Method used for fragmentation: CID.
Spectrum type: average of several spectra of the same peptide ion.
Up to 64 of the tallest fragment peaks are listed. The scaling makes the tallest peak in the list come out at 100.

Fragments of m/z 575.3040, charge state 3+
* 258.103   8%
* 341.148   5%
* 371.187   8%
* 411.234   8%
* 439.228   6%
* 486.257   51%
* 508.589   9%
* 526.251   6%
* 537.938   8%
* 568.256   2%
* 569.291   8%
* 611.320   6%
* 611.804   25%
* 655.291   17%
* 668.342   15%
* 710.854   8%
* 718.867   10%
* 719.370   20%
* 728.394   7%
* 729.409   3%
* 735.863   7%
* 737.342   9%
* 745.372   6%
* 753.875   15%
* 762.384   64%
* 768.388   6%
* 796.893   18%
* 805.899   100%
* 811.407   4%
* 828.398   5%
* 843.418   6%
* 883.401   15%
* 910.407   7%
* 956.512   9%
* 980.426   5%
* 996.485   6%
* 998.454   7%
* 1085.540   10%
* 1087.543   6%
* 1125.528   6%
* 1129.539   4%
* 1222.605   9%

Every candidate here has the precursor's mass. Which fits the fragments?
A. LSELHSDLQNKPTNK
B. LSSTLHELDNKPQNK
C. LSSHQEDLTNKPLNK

Option B: LSSTLHELDNKPQNK. Matched b and y ions per candidate: 3 for A, 13 for B and 5 for C.

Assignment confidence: high, 99%
Marked peaks:
371.187 → b4-H2O
439.228 → internal STLH
486.257 → y4
508.589 → y13 3+
569.291 → prec-H2O 3+
611.804 → y10 2+
668.342 → b12 2+
718.867 → y12 2+
728.394 → y6
729.409 → y6 M+1
753.875 → y13-NH3 2+
762.384 → y13 2+
768.388 → b7
796.893 → y14-H2O 2+
805.899 → y14 2+
843.418 → y7
956.512 → y8
996.485 → b9
1085.540 → y9
1222.605 → y10